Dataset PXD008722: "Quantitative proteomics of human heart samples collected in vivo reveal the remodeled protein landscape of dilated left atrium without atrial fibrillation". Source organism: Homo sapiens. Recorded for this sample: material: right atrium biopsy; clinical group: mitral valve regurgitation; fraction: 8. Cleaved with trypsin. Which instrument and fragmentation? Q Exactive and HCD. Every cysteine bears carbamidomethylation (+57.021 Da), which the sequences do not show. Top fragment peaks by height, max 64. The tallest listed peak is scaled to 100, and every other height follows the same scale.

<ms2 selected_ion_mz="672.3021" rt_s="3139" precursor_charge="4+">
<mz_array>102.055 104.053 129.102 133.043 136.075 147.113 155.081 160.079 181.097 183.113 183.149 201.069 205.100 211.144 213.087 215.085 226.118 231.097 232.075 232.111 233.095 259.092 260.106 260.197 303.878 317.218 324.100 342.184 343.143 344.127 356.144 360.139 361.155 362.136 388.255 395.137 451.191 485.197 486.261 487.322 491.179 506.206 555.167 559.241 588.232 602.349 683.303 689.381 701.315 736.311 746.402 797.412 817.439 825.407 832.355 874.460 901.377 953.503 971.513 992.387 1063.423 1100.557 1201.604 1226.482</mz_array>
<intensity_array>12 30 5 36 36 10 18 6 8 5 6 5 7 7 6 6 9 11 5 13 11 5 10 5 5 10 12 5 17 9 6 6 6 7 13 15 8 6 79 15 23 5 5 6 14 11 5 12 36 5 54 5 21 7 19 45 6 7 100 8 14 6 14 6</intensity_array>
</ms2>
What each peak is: 147.113 [y1] | 260.197 [y2] | 317.218 [y3] | 388.255 [y4] | 487.322 [y5] | 602.349 [y6] | 689.381 [y7] | 746.402 [y8] | 817.439 [y9] | 874.460 [y10] | 971.513 [y11] | 486.261 [y11²⁺] | 1100.557 [y12] | 1201.604 [y13] | 233.095 [b2] | 362.136 [b3] | 491.179 [b4] | 588.232 [b5] | 701.315 [b6] | 832.355 [b7] | 992.387 [b8] | 1063.423 [b9] | 1226.482 [b10] | 129.102 [y1-H2O] | 953.503 [y11-H2O] | 215.085 [b2-H2O] | 344.127 [b3-H2O] | 683.303 [b6-H2O] | 205.100 [a2] | 155.081 [int. PG] | 183.149 [int. PL-CO] | 211.144 [int. PL] | 213.087 [int. TE-H2O] | 226.118 [int. PGA] | 231.097 [int. TE] | 232.075 [int. CA] | 232.111 [int. CV-CO] | 259.092 [int. EE] | 260.106 [int. CV] | 324.100 [int. YC] | 342.184 [int. PLM] | 343.143 [int. CVT-H2O] | 356.144 [int. EEP] | 360.139 [int. TEE] | 361.155 [int. CVT] | 395.137 [int. CAY] | 485.197 [int. PGAGSD] | 555.167 [int. CAYC] | 736.311 [int. PLMCAY] | 102.055 [immonium E] | 104.053 [immonium M] | 133.043 [immonium C(cam)] | 136.075 [immonium Y]
Assignment: MTEEPLMCAYCVTEPGAGSDVAGIK, probability 99%
Molecular formula: C112H180N28O40S4; Measured neutral mass: 2685.179 Da